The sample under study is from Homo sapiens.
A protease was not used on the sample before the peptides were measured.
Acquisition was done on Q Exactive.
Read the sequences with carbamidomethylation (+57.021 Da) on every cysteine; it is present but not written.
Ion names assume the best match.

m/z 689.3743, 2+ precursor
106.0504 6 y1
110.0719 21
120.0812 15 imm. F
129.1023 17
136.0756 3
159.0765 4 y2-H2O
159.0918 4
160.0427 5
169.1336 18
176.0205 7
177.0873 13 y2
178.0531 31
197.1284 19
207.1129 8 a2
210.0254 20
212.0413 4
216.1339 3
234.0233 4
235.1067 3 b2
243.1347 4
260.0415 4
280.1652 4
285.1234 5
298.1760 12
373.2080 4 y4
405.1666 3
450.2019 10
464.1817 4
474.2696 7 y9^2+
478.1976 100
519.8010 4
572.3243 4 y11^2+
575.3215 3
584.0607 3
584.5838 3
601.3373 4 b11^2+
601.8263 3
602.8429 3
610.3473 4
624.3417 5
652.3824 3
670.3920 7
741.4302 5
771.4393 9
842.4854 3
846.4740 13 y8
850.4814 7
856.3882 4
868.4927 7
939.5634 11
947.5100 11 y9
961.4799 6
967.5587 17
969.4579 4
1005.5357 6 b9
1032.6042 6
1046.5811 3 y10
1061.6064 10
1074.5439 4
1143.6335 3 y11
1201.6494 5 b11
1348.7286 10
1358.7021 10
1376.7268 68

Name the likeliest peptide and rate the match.
FSPVTPKFTPVAS (prob. 0.99)

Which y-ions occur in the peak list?
y1, y2, y4, y8, y9, y10 and y11.

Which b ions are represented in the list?
b2, b9 and b11.

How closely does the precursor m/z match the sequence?
The m/z should be 689.3743 in theory, so the error is 0.0 ppm.

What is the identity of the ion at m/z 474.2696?
m/z 474.2696 is labelled y9^2+, which refers to the last 9 residues (TPKFTPVAS), charge 2+.